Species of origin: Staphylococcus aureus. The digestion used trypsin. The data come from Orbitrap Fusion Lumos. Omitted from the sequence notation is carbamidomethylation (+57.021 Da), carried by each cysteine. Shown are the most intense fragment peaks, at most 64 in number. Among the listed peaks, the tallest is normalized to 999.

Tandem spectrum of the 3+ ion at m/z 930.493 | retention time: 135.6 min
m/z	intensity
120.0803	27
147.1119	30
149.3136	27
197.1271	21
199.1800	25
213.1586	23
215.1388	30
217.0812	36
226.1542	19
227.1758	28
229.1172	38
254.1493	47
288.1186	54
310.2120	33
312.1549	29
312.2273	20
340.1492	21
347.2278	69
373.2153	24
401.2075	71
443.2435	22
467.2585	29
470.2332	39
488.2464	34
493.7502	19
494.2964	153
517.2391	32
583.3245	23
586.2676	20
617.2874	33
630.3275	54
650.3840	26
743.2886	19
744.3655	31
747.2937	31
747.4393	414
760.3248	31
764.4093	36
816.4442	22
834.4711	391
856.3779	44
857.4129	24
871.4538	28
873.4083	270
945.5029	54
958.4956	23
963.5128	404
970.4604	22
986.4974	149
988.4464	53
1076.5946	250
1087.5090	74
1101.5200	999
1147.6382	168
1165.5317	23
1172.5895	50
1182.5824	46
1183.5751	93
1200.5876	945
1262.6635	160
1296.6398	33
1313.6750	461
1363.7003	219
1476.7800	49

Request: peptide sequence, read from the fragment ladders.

Charge 3+ and m/z 930.493 put the neutral mass of the precursor at 2788.457 Da.

The y series goes from the C-terminus, and its starting value is water plus a proton (19.018):
y1 147.1119: +128.0941 = K
y3 347.2278: +200.1159 = tentatively L/I + S, or T + V, order unknown
y4 494.2964: +147.0686 = F
y? 650.3840: +156.0876 = tentatively R, or G + V, order unknown
y? 747.4393: +97.0553 = P
y? 834.4711: +87.0318 = S
y? 963.5128: +129.0417 = E
y? 1076.5946: +113.0818 = L/I
y? 1147.6382: +71.0436 = A
y? 1262.6635: +115.0253 = D
y? 1363.7003: +101.0368 = T
y? 1476.7800: +113.0797 = L/I
Between the last y ion and the whole peptide (MH+): 1312.68 = a gap of unknown composition

b series, reading in from the N-terminus, initial value a proton (1.007):
b? 467.2585: +466.2512 = a gap of unknown composition
b? 630.3275: +163.0690 = Y
b? 744.3655: +114.0380 = N
b? 873.4083: +129.0428 = E
b? 986.4974: +113.0891 = L/I
b? 1101.5200: +115.0226 = D
b? 1200.5876: +99.0676 = V
b? 1313.6750: +113.0874 = L/I

Combined: [466.2512 Da]YNELDVLLTDALESP[156.0876 Da]F[200.1159 Da]K. These steps give only the mass of each gap. Any L could be I.

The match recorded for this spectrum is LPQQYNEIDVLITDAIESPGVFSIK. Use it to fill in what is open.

- LPQQ: calculated 466.254, observed 466.2512
- GV: calculated 156.090, observed 156.0876
- SI: calculated 200.116, observed 200.1159
The peptide's calculated mass is 2788.453 Da.

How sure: almost certain, 99%
Annotated peaks:
120.0803	imm(F)
147.1119	y1
197.1271	internal IT-H2O
199.1800	internal LI-CO
213.1586	internal VL
215.1388	internal IT
217.0812	internal TD
227.1758	internal LI
229.1172	internal ID
254.1493	internal PGV
288.1186	internal TDA
347.2278	y3
467.2585	b4
488.2464	internal PGVFS
494.2964	y4
517.2391	internal PQQY
630.3275	b5
650.3840	y6
744.3655	b6
747.4393	y7
760.3248	internal PQQYNE
834.4711	y8
856.3779	b7-NH3
873.4083	b7
945.5029	y9-H2O
958.4956	a8
963.5128	y9
986.4974	b8
1076.5946	y10
1101.5200	b9
1147.6382	y11
1172.5895	a10
1182.5824	b10-H2O
1183.5751	b10-NH3
1200.5876	b10
1262.6635	y12
1296.6398	b11-NH3
1313.6750	b11
1363.7003	y13
1476.7800	y14